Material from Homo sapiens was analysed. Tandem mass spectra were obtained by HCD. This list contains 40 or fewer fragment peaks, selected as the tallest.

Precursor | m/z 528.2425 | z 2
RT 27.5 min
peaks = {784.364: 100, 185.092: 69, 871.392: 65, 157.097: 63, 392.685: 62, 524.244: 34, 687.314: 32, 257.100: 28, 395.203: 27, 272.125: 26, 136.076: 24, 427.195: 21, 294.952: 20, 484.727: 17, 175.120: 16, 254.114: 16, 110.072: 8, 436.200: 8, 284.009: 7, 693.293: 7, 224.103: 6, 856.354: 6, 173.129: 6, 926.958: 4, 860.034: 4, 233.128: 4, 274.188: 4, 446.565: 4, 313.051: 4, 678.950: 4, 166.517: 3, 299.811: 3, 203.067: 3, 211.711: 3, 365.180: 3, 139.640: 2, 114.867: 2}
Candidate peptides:
#1 SPSPYEGYR (99%)
Modifications: none | Formula: C47H66N12O16 | Calculated mass: 1054.4720 Da | Bonds covered: 7 of 8 | Species: Homo sapiens | Measured neutral mass: 1054.470 Da | Residues the ladder does not order: G7-Y8
Peak annotations:
| m/z | ion |
|---|---|
| 175.120 | y(1) |
| 395.203 | y(3) |
| 524.244 | y(4) |
| 687.314 | y(5) |
| 784.364 | y(6) |
| 392.685 | y(6) 2+ |
| 871.392 | y(7) |
| 436.200 | y(7) 2+ |
| 484.727 | y(8) 2+ |
| 185.092 | b(2) |
| 272.125 | b(3) |
| 427.195 | y(7)-H2O 2+ |
| 254.114 | b(3)-H2O |
| 157.097 | a(2) |
| 136.076 | Imm-Y |